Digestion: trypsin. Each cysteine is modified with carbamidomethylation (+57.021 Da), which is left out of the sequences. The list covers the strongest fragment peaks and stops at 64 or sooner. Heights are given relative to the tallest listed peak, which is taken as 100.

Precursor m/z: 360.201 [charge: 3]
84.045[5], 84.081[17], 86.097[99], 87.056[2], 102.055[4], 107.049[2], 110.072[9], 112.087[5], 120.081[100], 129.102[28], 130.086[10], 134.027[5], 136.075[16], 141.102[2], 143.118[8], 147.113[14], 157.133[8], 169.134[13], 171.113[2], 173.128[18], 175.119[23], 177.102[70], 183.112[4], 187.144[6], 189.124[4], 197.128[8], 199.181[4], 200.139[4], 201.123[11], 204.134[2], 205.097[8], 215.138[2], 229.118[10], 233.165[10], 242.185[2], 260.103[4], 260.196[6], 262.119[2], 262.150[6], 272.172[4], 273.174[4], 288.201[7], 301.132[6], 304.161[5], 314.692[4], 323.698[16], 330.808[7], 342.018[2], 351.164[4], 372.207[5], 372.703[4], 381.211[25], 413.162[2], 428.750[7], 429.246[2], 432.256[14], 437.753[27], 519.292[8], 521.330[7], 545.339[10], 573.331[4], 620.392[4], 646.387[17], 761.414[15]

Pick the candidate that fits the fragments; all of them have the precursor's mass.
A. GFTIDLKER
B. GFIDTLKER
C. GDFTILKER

Option B: GFIDTLKER.

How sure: high
Fragment assignments: imm E-H2O = 84.045, imm K-NH3 = 84.081, imm L/I = 86.097, imm E = 102.055, imm R-NH3 = 112.087, imm F = 120.081, y1 = 175.119, a2 = 177.102, internal TL-CO = 187.144, internal TL-H2O = 197.128, internal ID-CO = 201.123, b2 = 205.097, internal TL = 215.138, internal ID = 229.118, internal LK = 242.185, y4²⁺ = 273.174, y2 = 304.161, y5-H2O²⁺ = 314.692, y5²⁺ = 323.698, y6-H2O²⁺ = 372.207, y6²⁺ = 381.211, y7-H2O²⁺ = 428.750, y3 = 432.256, y7²⁺ = 437.753, y4 = 545.339, y5 = 646.387, y6 = 761.414